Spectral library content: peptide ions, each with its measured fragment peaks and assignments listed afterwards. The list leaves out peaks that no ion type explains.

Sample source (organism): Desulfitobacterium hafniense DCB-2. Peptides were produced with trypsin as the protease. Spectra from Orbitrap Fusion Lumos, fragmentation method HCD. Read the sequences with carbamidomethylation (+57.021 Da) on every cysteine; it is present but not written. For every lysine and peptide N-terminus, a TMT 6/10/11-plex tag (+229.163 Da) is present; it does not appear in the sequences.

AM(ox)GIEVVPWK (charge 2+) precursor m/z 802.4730
230.171[43] = whole tag
273.214[14] = a1
300.157[2] = int GIE
301.209[17] = b1
318.150[2] = int M(ox)GI
376.278[30] = y1
384.247[7] = b2-CH4SO
399.226[1] = int GIEV
441.269[13] = b3-CH4SO
448.245[3] = b2
477.272[1] = a3
505.267[3] = b3
554.353[12] = b4-CH4SO
562.358[10] = y2
590.356[4] = a4
618.351[4] = b4
641.402[1] = y3-H2O
659.411[100] = y3
683.396[51] = b5-CH4SO
719.400[2] = a5
747.395[16] = b5
758.480[15] = y4
770.473[35] = precursor-CH4SO²⁺
782.465[44] = b6-CH4SO
818.469[3] = a6
846.464[11] = b6
857.549[5] = y5
881.534[32] = b7-CH4SO
917.537[1] = a7
945.532[7] = b7
986.592[5] = y6
1099.679[1] = y7
1156.699[4] = y8
1239.736[3] = y9-CH4SO
How sure: near certain

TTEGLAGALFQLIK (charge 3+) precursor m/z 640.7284
101.071[3] = imm Q
120.081[44] = imm F
200.104[2] = int AGA
214.156[4] = int QL-CO
230.171[17] = whole tag
233.166[8] = int LF-CO
242.151[5] = int QL
261.161[3] = int LF
276.136[17] = int FQ
331.219[3] = b1
376.278[73] = y1
389.220[6] = int LFQ
432.268[4] = b2
489.363[86] = y2
533.315[1] = a3
561.311[9] = b3
590.339[1] = a4
600.321[2] = b4-H2O
602.447[51] = y3
618.333[37] = b4
703.422[12] = a5
712.495[4] = y4-H2O
713.407[9] = b5-H2O
713.481[15] = y4-NH3
730.507[24] = y4
731.418[47] = b5
774.461[2] = a6
784.444[2] = b6-H2O
802.455[24] = b6
831.482[1] = a7
859.477[68] = b7
860.545[1] = y5-NH3
877.576[20] = y5
902.519[16] = a8
912.505[2] = b8-H2O
930.514[100] = b8
990.658[2] = y6
1015.604[4] = a9
1043.599[37] = b9
1162.670[1] = a10
1190.667[6] = b10
1191.672[7] = b10 M+1
1318.728[2] = b11
How sure: near certain